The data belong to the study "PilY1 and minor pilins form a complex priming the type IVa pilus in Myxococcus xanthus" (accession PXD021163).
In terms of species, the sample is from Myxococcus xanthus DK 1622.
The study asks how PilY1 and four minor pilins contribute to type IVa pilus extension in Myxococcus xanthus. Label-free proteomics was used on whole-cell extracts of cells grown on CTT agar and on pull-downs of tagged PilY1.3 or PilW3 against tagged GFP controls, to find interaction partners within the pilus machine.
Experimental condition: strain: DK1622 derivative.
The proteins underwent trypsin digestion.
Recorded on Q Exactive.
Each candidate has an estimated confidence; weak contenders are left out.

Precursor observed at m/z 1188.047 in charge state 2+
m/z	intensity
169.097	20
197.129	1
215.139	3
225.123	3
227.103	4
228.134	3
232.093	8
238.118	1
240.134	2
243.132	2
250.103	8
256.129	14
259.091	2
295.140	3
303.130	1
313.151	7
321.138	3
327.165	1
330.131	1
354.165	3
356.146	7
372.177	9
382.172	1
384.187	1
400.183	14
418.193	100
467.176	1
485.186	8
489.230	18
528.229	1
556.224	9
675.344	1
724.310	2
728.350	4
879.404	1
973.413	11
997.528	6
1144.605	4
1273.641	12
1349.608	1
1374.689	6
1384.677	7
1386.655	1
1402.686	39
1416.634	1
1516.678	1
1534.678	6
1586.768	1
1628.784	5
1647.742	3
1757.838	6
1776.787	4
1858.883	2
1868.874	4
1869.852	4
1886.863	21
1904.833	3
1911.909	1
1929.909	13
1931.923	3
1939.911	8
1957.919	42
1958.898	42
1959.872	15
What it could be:
1. ELEVQEIRFEEPEEEAPASGS | 0.99
Modifications: none | Theoretical neutral mass: 2374.0812 Da | Share of listed intensity explained: 85% | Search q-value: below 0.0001
Peaks accounted for: 169.10 = int. AP, 215.14 = a2+, 225.12 = b2-H2O+, 227.10 = int. EP, 228.13 = int. VQ, 232.09 = y3-H2O+, 238.12 = int. PAS-H2O, 240.13 = int. APA, 243.13 = b2+, 250.10 = y3+, 256.13 = int. PAS, 259.09 = int. EE, 303.13 = y4-H2O+, 313.15 = int. PASG, 321.14 = y4+, 327.17 = int. APAS, 330.13 = int. EEA, 354.17 = b3-H2O+, 356.15 = int. EEP, 372.18 = b3+, 400.18 = y5-H2O+, 418.19 = y5+, 485.19 = int. EEPE, 489.23 = y6+, 556.22 = int. PEEEA, 728.35 = b6+, 879.40 = b14++, 973.41 = y10+, 997.53 = b8+, 1144.61 = b9+, 1273.64 = b10+, 1374.69 = a11+, 1384.68 = b11-H2O+, 1402.69 = b11+, 1516.68 = y14-H2O+, 1534.68 = y14+, 1628.78 = b13+, 1647.74 = y15+, 1757.84 = b14+, 1776.79 = y16+, 1868.87 = b15-H2O+, 1869.85 = b15-NH3+, 1886.86 = b15+, 1904.83 = y17+, 1929.91 = a16+, 1939.91 = b16-H2O+, 1957.92 = b16+